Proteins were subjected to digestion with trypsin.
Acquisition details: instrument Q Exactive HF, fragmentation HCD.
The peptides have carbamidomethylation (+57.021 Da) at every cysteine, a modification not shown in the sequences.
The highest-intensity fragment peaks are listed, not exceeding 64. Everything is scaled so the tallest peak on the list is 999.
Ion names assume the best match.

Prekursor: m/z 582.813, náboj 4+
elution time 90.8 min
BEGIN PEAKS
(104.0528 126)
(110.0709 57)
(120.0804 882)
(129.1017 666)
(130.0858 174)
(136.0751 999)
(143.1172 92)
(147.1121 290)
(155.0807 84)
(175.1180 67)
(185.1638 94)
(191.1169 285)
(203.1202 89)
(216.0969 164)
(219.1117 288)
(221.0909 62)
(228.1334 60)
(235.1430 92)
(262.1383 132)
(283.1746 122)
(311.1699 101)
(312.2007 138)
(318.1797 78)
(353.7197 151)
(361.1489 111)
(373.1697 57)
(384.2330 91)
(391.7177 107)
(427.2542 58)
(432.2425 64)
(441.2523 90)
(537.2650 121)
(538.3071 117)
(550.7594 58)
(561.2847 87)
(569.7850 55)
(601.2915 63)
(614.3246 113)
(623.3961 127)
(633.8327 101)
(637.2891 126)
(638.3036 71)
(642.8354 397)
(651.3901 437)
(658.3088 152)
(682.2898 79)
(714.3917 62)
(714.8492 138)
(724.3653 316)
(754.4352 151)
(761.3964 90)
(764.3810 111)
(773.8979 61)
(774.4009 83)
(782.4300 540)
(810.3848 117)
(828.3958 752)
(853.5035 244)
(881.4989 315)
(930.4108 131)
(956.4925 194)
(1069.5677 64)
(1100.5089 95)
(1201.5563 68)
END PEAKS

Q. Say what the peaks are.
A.
- y1 +K, 147.11
- y2 +D, 262.14
- y4 +FQ, 537.27
- y7 +PGH, 828.40
- y8 +K, 956.49
- y9 +I, 1069.57
- y11(2+) +GT, 614.32
- y12(2+) +G, 642.84
- y13(2+) +Y, 724.37
- y14(2+) +V, 773.90
- b2 +LN, 228.13
- b3 +R, 384.23
- b5 +PG, 538.31
- b6 +I, 651.39
- b7 +M, 782.43
- b7(2+), 391.72
- b8 +V, 881.50
- b8(2+), 441.25
- y1-H2O, 129.10
- y1-NH3, 130.09
- y3-NH3, 373.17
- y7-H2O, 810.38
- y12-H2O(2+), 633.83
- b8-H2O(2+), 432.24
- a6, 623.40
- a7, 754.44
- a8, 853.50
- int PG, 155.08
- int GGT, 216.10
- int YG, 221.09
- int KPG, 283.17
- int PGHFQD, 682.29
- Imm-M, 104.05
- Imm-H, 110.07
- Imm-F, 120.08
- Imm-Y, 136.08
- y14(2+) isotope, 774.40

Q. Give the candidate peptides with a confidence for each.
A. LNRPGIMVYGGTIKPGHFQDK
ID confidence: confident, 99%